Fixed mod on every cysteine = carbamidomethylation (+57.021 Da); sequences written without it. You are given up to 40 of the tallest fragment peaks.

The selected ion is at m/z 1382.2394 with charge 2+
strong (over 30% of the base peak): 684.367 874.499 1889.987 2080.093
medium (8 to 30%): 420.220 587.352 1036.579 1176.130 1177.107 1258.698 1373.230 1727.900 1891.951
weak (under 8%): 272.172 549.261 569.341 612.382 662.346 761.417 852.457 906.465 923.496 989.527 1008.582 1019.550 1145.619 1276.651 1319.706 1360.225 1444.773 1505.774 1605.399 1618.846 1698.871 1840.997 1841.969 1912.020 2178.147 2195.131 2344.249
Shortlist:
- VLAERDPAALPWGELGVDIVIESTGR: very strong, 99%
Mods: none | Molecular formula: C123H199N33O39 | Calculated monoisotopic mass: 2762.4603 Da | Precursor mass error: +1.4 ppm | Matched intensity: 88% | Protein: Glyceraldehyde-3-phosphate dehydrogenase A (gapA, Q0RH05) | Location: 76-101 | Observed mass: 2762.464 Da | Stretches of unproven order: V1-E4, P7-A8, P11-W12, G13-E14, G16-V17, S23-R26
Peak annotations: 684.37 is b6; 874.50 is y8; 2080.09 is y20; 1889.99 is b18; 1036.58 is b10; 1727.90 is y16; 420.22 is y4; 1176.13 is y22++; 1373.23 is prec-H2O++; 1258.70 is y12; 1505.77 is b14; 923.50 is b9; 569.34 is b5; 2344.25 is b22; 1841.00 is y17; 1145.62 is y11; 852.46 is b8; 549.26 is y5; 906.47 is b9-NH3; 1008.58 is a10; 1019.55 is b10-NH3; 662.35 is y6; 989.53 is y9; 1444.77 is y14; 761.42 is y7; 2195.13 is y21; 1912.02 is y18; 1319.71 is b12; 1618.85 is b15

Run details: Sample origin: Frankia alni ACN14a. Sample conditions: strain: ACN14a. Proteolytic enzyme: trypsin. The measurements were made on Q Exactive.